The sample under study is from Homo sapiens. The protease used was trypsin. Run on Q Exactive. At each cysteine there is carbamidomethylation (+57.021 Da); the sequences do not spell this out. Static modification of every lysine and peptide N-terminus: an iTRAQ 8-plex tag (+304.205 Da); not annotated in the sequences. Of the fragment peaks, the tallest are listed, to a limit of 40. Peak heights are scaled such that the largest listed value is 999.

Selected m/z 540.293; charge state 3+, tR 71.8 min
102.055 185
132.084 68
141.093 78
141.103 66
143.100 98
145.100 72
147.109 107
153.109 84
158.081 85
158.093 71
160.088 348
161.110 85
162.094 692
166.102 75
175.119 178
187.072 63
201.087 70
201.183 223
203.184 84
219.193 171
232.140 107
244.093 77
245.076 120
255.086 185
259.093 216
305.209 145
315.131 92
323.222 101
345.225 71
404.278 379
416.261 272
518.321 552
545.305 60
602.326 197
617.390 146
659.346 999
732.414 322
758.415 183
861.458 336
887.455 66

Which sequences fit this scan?
VNVDEVGGEALGR (high, 99%)

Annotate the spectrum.
102.055 [immonium E], 158.093 [y(1)-NH3], 175.119 [y(1)], 187.072 [int. GE], 201.087 [int. EA], 232.140 [y(2)], 244.093 [int. GGE], 245.076 [int. DE], 315.131 [int. GGEA], 345.225 [y(3)], 404.278 [b(1)], 416.261 [y(4)], 518.321 [b(2)], 545.305 [y(5)], 602.326 [y(6)], 617.390 [b(3)], 659.346 [y(7)], 732.414 [b(4)], 758.415 [y(8)], 861.458 [b(5)], 887.455 [y(9)]

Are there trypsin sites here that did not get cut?
No.

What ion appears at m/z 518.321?
Identity of m/z 518.321: b(2) - the first 2 residues (VN), charge 1+.